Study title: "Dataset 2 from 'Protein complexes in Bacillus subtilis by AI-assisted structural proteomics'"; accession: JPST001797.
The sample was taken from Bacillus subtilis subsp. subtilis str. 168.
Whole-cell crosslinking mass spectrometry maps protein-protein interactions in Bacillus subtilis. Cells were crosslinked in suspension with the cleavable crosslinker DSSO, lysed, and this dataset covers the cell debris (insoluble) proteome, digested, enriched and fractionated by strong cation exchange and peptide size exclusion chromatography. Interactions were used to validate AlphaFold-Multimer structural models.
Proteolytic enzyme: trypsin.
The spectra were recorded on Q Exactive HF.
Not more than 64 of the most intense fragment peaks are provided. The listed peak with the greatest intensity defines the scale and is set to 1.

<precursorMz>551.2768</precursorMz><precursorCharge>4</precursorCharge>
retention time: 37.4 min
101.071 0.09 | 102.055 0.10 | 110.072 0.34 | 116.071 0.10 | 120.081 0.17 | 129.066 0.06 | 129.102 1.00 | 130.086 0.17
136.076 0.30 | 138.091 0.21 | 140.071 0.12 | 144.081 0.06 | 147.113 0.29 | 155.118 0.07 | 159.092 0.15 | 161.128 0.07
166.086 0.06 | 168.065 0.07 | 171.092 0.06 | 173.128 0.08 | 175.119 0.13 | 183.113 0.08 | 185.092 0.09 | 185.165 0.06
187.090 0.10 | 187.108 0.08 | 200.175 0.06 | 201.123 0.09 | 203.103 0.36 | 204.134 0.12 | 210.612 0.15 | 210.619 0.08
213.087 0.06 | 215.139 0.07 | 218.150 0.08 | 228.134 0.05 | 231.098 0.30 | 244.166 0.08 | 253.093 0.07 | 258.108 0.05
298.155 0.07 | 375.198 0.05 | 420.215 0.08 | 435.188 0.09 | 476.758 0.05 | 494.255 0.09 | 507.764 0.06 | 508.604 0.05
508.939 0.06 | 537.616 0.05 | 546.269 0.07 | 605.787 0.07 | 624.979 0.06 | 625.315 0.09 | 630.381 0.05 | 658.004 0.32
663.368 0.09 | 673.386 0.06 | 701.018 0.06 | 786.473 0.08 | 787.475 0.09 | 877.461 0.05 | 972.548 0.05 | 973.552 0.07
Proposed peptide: TEVM(ox)GQHLIYHDVLSSTQK
Assignment confidence: probable, 90%
Other contenders: none
Theoretical neutral mass: 2201.0787 Da | Cleavages seen: 8 of 18 | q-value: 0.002 | Species: Bacillus subtilis | Observed mass: 2201.078 Da
Fragment annotation: y1 = 147.11, y2(2+) = 138.09, y6 = 663.37, y8 = 877.46, y9(2+) = 507.76, y16(3+) = 624.98, y17(3+) = 658.00, y18(3+) = 701.02, b2 = 231.10, y1-H2O = 129.10, y1-NH3 = 130.09, b2-H2O = 213.09, a2 = 203.10, imm(Q) = 101.07, imm(E) = 102.06, imm(H) = 110.07, imm(Y) = 136.08, y16(3+) 13C = 625.32